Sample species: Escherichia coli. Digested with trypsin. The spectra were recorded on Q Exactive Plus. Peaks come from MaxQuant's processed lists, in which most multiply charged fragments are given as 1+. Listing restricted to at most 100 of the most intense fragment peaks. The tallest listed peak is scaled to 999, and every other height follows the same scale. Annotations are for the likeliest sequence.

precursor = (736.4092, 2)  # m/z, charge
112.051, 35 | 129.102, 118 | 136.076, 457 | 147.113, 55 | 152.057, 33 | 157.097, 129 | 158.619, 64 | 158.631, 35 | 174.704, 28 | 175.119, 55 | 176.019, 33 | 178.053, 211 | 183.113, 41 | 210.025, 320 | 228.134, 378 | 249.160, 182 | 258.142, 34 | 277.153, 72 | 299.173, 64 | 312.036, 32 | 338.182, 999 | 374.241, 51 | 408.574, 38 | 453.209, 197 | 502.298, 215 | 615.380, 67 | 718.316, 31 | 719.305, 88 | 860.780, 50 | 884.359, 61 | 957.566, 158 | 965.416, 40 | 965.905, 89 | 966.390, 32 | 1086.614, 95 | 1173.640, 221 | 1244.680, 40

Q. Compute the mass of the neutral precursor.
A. The m/z less the proton mass (1.00728), all multiplied by 2, is 1470.804 Da.

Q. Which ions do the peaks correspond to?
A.
ion	m/z
a2	129.102
y1	147.113
b2	157.097
b3	228.134
y2-NH3	258.142
b4	299.173
y3	374.241
y4	502.298
y5	615.380
y8	957.566
y9	1086.614
y10	1173.640
y11	1244.680

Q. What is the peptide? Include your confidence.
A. {"GVAASEQTLIQVQK": "very strong"}

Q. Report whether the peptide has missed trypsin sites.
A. Zero.